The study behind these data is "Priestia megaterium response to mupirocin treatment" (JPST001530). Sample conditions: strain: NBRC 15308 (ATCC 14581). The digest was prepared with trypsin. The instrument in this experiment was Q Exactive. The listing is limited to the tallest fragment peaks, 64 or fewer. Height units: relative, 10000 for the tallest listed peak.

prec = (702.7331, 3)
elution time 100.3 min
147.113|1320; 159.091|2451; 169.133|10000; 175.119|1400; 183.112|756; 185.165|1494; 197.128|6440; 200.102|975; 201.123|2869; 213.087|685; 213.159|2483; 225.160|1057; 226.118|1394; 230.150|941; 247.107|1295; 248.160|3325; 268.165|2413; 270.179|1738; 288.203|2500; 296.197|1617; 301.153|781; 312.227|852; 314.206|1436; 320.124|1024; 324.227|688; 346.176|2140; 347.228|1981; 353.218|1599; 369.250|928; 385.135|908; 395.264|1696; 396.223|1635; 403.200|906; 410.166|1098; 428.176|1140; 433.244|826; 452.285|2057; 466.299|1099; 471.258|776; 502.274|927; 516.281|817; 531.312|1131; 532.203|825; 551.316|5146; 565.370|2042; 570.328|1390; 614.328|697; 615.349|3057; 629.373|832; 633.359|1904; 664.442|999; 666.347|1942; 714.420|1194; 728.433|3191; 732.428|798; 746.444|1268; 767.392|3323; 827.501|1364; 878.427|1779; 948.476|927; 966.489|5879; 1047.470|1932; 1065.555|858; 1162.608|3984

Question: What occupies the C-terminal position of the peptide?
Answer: It is lysine (K).

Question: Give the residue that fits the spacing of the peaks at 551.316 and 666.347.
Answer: The residue mass of aspartate (D) is 115.027, which matches the gap of 115.031.

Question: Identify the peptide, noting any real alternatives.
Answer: LGVYTVLVVPVAQTDGFVTK (0.99)

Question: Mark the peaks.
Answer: y1 = 147.11, y2-H2O = 230.15, y2 = 248.16, int PVA = 268.17, b3 = 270.18, int VVP = 296.20, int AQT = 301.15, int VLV = 312.23, int TVL = 314.21, int DGF = 320.12, y3 = 347.23, int VVPV = 395.26, int PVAQ = 396.22, b4 = 433.24, b5-H2O = 516.28, y5 = 551.32, b6-H2O = 615.35, b6 = 633.36, y6 = 666.35, b7-H2O = 728.43, b7 = 746.44, y7 = 767.39, b8-H2O = 827.50, y8-NH3 = 878.43, y9-H2O = 948.48, y9 = 966.49, y10 = 1065.56, y11 = 1162.61

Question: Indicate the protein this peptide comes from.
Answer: HAD hydrolase, IA, variant 1 family protein (BG04_1578, A0A0B6AGR5), residues 129 to 148.

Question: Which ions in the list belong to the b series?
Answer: b3, b4, b6 and b7.

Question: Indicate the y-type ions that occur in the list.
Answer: y1, y2, y3, y5, y6, y7, y9, y10 and y11.